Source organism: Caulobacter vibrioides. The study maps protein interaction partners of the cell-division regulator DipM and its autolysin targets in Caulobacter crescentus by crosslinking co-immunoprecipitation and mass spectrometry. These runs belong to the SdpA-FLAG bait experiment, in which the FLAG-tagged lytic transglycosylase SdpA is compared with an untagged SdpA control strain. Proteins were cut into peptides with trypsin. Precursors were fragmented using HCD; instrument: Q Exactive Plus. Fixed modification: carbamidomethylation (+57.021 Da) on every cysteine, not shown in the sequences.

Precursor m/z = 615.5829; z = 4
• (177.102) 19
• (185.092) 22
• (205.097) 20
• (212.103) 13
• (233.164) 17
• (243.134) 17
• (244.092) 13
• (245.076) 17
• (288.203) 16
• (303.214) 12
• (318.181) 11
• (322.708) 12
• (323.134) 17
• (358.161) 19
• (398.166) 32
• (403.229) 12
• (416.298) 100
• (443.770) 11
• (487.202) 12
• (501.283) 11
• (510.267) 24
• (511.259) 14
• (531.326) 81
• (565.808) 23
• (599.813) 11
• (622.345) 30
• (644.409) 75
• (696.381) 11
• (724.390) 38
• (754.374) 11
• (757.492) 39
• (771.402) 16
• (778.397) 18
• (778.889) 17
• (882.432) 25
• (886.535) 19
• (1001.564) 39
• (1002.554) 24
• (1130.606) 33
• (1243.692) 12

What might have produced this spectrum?
#1 QTQGLKDQLGFIEDELIDLRK (99%)

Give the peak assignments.
int. GF-CO at 177.10; int. GF at 205.10; b2-H2O at 212.10; int. IE at 243.13; int. DQ at 244.09; int. ED at 245.08; y2 at 303.21; int. LGF at 318.18; y5^2+ at 322.71; int. IED at 358.16; b4-NH3 at 398.17; y3 at 416.30; y7^2+ at 443.77; int. IEDE at 487.20; y8^2+ at 501.28; b5-H2O at 510.27; y4 at 531.33; y9^2+ at 565.81; b11-H2O^2+ at 599.81; y10^2+ at 622.35; y5 at 644.41; y12^2+ at 724.39; b7-NH3 at 754.37; y6 at 757.49; b7 at 771.40; b14-H2O^2+ at 778.40; b14-NH3^2+ at 778.89; b8-NH3 at 882.43; y7 at 886.54; y8 at 1001.56; y9 at 1130.61; y10 at 1243.69

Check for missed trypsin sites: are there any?
2; cleavage was missed after K6 and R20.

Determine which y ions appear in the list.
y2, y3, y4, y5, y6, y7, y8, y9, y10 and y12.

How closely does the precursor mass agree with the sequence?
The calculated m/z equals 615.5840; accordingly, the error equals -1.7 ppm.

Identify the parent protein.
Membrane fusion protein (MFP) family protein (rsaE, A0A0H3C6E1), residues 180 to 200.